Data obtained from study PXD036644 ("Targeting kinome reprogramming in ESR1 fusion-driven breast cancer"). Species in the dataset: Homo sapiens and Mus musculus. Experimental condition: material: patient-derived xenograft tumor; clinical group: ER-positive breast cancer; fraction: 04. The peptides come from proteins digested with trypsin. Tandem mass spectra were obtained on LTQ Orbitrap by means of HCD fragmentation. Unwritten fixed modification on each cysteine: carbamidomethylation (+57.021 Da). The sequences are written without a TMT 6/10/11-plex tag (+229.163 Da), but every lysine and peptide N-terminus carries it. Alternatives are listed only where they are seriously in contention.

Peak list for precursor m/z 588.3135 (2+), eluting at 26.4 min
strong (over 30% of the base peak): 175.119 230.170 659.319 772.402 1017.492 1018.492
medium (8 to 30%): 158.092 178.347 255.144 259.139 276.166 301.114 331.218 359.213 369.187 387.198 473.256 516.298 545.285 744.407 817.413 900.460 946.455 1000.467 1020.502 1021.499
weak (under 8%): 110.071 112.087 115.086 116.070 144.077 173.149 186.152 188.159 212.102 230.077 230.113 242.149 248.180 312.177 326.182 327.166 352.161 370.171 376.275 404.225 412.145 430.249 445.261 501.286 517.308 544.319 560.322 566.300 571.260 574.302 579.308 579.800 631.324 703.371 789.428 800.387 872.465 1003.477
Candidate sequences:
#1 ENDAIQTR, 99%
Chemical formula: C45[13C]4H83N14[15N]O18 | Share of listed intensity explained: 60% | Protein match: Rho-associated protein kinase 2 (Rock2, P70336) | Location: 430-437
Annotated peaks: 112.087 (R-17 immonium), 158.092 (y1-17), 175.119 (y1), 212.102 (int. QT-18), 230.077 (int. ND), 230.113 (int. QT), 230.170 (whole tag), 242.149 (int. IQ), 259.139 (y2-17), 276.166 (y2), 301.114 (int. NDA), 331.218 (a1), 359.213 (b1), 387.198 (y3-17), 404.225 (y3), 445.261 (a2), 473.256 (b2), 517.308 (y4), 571.260 (b3-17), 579.308 (precursor-18(2+)), 579.800 (precursor-17(2+)), 631.324 (a4), 659.319 (b4), 703.371 (y6), 744.407 (a5), 772.402 (b5), 800.387 (y7-17), 817.413 (y7), 872.465 (a6), 900.460 (b6)